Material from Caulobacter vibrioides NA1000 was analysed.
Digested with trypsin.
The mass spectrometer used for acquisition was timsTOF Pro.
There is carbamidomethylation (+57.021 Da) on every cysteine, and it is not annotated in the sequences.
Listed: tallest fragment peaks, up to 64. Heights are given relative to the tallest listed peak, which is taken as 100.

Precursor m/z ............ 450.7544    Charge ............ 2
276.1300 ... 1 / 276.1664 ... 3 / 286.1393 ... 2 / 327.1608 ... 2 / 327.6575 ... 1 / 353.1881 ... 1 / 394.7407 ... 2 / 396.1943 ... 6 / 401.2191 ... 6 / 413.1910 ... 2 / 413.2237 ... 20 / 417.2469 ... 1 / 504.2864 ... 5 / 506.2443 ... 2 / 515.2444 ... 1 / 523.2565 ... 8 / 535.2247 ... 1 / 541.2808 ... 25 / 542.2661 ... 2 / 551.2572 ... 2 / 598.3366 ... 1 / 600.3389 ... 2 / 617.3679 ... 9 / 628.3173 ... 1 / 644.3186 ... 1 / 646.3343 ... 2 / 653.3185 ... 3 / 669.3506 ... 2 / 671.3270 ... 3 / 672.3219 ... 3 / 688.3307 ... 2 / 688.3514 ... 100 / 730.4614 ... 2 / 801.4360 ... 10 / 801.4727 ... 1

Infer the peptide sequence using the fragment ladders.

The precursor ion at m/z 450.7544 carries charge 2+, so its neutral mass is 899.494 Da.

y ladder, read from the C-terminal end, beginning with water plus a proton (19.018):
y2 276.1664: +257.1486 = possibly E + K, or R + T (order not shown)
y3 413.2237: +137.0573 = H
y4 541.2808: +128.0571 = Q
y5 688.3514: +147.0706 = F
y6 801.4360: +113.0846 = L/I
MH+ minus the last y ion: 99.07 = V

These singly charged ions give only part of the sequence: VLFQH<gap 257.1486>. Mass does not tell L from I, so L stands for either.

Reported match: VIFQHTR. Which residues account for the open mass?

257.1486 Da is TR, whose residues add up to 257.149.
Calculated mass 899.498 Da; observed 899.494 Da.

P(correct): 0.99
Interpreted peaks:
276.1664: y2
396.1943: y3-NH3
401.2191: y6²⁺
413.1910: FQH internal
413.2237: y3
541.2808: y4
671.3270: y5-NH3
688.3514: y5
801.4360: y6